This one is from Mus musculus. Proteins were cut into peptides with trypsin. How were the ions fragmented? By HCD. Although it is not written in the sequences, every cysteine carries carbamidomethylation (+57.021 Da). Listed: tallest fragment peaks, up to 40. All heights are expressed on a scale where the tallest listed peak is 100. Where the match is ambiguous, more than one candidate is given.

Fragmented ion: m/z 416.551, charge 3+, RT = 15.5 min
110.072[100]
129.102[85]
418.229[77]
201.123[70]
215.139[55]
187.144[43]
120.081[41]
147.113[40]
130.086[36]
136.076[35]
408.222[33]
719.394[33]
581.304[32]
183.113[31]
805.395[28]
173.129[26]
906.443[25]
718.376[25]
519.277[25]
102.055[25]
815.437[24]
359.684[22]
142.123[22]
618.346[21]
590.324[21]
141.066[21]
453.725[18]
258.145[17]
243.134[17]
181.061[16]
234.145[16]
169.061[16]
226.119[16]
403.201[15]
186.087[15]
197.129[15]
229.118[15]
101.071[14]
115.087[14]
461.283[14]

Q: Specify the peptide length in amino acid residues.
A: 10 residues in total.

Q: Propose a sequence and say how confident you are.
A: IEVTSHYRDK
Reliability: 99%

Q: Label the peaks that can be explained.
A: 147.113 = y1; 581.304 = y4; 359.684 = y5 2+; 805.395 = y6; 403.201 = y6 2+; 906.443 = y7; 453.725 = y7 2+; 243.134 = b2; 129.102 = y1-H2O; 130.086 = y1-NH3; 215.139 = a2; 102.055 = imm(E); 110.072 = imm(H); 136.076 = imm(Y)